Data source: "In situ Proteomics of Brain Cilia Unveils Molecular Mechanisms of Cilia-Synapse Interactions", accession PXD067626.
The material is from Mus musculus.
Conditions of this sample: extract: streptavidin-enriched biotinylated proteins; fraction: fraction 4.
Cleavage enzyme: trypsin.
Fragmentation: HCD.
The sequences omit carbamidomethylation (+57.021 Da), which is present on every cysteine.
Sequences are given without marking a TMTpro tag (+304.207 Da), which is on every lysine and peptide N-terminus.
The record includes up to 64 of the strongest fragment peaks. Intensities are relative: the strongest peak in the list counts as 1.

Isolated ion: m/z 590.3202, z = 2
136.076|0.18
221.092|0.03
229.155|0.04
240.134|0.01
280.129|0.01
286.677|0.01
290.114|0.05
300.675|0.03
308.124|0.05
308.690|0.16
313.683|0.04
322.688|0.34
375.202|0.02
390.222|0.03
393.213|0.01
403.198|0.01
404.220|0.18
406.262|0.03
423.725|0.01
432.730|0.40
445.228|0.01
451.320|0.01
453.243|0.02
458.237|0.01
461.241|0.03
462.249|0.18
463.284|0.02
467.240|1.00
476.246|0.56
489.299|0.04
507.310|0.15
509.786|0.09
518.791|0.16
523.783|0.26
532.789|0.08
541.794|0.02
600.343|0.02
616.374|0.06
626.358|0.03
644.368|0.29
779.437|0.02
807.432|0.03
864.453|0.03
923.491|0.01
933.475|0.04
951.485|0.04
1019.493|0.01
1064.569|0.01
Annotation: imm. Y 136.076; int. YG 221.092; y2 229.155; int. YGS-H2O 290.114; int. YGS 308.124; b4++ 404.220; b1 406.262; b5-H2O++ 423.725; b5++ 432.730; b6-H2O++ 467.240; b6++ 476.246; b2-H2O 489.299; b2 507.310; b7-H2O++ 523.783; b7++ 532.789; a3 616.374; b3-H2O 626.358; b3 644.368; a4 779.437; b4 807.432; b5 864.453; a6 923.491; b6-H2O 933.475; b6 951.485; b7 1064.569
ID: TTHYGSLP 0.99
Molecular formula: C47[13C]7H83N11[15N]2O16
Theoretical neutral mass: 1178.6256 Da
Matched intensity: 74%
Bond coverage: 7 of 7
Species: Mus musculus
Neutral mass: 1178.626 Da
Peptide ends: one end was not made by the enzyme
Residues the ladder does not order: none